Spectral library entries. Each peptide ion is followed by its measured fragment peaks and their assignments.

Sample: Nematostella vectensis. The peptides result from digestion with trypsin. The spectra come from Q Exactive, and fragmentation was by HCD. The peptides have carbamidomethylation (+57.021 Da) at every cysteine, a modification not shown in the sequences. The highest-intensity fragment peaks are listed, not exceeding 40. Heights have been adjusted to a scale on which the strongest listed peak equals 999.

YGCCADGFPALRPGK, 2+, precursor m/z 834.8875
129.10 358 y1-H2O
133.04 337 Imm-C(cam)
136.08 123 Imm-Y
147.11 75 y1
175.12 132
228.13 86
230.11 68
238.09 223
246.18 84
260.11 90
279.13 228
301.19 250 y3
358.17 72
376.19 94
381.12 131 b3
457.29 123 y4
459.27 77
473.24 468
556.27 70
557.28 67
573.28 108
599.29 65
724.85 94 y13^2+
727.21 99 b6
730.38 72
738.46 999 y7
739.35 73
791.43 86
817.36 515
825.87 80 prec-H2O^2+
826.90 220
885.54 70 y8
942.55 450 y9
1057.58 322 y10
1128.60 191 y11
1129.62 97
1205.61 122
1319.64 108
1368.59 82 b12
1432.73 86
Certainty: very strong, 99%

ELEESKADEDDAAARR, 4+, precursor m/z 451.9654
129.07 117
129.10 867
136.08 55
141.07 114
153.08 64
175.12 267 y1
181.07 154
187.07 57 int AD
197.13 999
213.09 62
215.14 325 a2
216.13 166 int SK
223.16 94
225.12 210 b2-H2O
231.10 88 int EE-CO
241.08 148 int EE-H2O
243.13 74 b2
249.13 55
251.15 57
259.09 75 int EE
272.67 678 y5^2+
330.18 394 y6^2+
385.23 64 y3-NH3
387.70 203 y7^2+
400.86 66
406.54 113 y11^3+
435.55 245 y12^3+
443.21 87 y8-H2O^2+
456.27 65 y4-NH3
472.56 399
478.56 56 y13^3+
509.57 157
509.73 326 y9^2+
515.57 429
521.58 89 y14^3+
530.24 165
545.25 861 y10^2+
609.30 88 y11^2+
652.82 174 y12^2+
719.29 55
Certainty: very strong, 99%

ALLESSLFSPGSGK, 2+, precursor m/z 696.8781
104.05 130
110.07 76
120.08 130 Imm-F
129.10 138 y1-H2O
136.08 108
157.13 881 a2
175.12 72
185.13 999 b2
187.11 66 y2-NH3
199.18 84 int LL-CO
200.14 77
201.12 93 int SL
204.13 78 y2
215.14 256 int LE-CO
227.18 71 int LL
228.14 75
229.12 71
243.13 423 int LE
247.07 78
253.19 89
298.21 319 b3
314.17 74
330.17 67 int LES
348.19 89 y4
362.10 83
427.24 77
445.24 915 y5
532.27 503 y6
583.31 66 b6-H2O
679.34 477 y7
792.43 182 y8
809.93 261
867.75 65
879.46 353 y9
954.96 60
966.49 685 y10
1077.52 85 y11-H2O
1080.50 61
1095.54 446 y11
1208.62 237 y12
Certainty: very strong, 99%

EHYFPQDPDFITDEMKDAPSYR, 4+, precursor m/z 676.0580
213.09 563 int DP
226.12 245 int PQ
233.17 157
249.10 253 b2-H2O
267.11 457 b2
279.14 192
324.12 334
328.11 175 int DPD
336.16 226
341.15 562 int PQD
346.17 101
360.16 330 int PDF
412.16 319 b3-H2O
430.17 999 b3
476.19 193
484.24 99 y8^2+
522.27 394 y4
531.24 136
549.25 204 a4
559.23 281 b4-H2O
577.24 771 b4
593.31 480 y5
595.61 325 y15^3+
606.27 104 y10^2+
656.80 428 y11^2+
708.33 388 y6
713.34 263 y12^2+
761.42 112
786.87 364 y13^2+
802.36 105 b6
836.43 197 y7
844.38 288 y14^2+
845.83 124
846.33 171
892.91 503 y15^2+
917.38 209 b7
950.43 117 y16^2+
967.47 147 y8
1211.54 134 y10
1312.59 282 y11
Certainty: very strong, 99%